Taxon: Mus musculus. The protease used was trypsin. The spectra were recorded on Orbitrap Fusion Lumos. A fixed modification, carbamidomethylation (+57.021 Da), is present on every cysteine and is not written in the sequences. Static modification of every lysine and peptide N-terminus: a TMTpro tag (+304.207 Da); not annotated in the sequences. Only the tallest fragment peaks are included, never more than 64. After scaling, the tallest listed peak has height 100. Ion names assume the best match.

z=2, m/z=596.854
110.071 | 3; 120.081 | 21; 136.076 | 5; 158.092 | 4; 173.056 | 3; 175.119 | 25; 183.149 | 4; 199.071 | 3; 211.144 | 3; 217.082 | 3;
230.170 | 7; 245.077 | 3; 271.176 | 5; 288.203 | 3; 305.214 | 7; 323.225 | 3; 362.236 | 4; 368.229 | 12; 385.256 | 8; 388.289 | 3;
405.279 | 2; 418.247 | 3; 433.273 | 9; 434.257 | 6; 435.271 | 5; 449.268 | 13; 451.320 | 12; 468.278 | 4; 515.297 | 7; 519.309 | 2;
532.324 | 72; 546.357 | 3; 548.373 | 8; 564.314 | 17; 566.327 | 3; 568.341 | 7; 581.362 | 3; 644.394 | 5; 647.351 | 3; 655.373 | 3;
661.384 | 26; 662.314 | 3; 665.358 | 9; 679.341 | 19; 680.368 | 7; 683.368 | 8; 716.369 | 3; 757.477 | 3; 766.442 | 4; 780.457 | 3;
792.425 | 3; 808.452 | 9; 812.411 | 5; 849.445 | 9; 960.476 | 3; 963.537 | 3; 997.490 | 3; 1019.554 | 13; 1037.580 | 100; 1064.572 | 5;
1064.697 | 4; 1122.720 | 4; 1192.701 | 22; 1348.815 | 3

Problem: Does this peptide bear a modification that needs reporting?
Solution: No modifications to list.

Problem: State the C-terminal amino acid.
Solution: Residue: arginine (R).

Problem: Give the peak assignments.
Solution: 120.081 is imm(F), 158.092 is y1-NH3, 175.119 is y1, 271.176 is y2-NH3, 288.203 is y2, 305.214 is cleaved tag, 368.229 is y3-NH3, 385.256 is y3, 405.279 is a1, 433.273 is b1, 515.297 is y4-NH3, 532.324 is y4, 546.357 is b2, 647.351 is y5, 661.384 is b3, 780.457 is a4, 808.452 is b4, 1192.701 is parent

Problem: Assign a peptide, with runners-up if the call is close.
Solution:
1. QIDFPLR (99%)

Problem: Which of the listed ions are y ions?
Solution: y1, y2, y3, y4 and y5.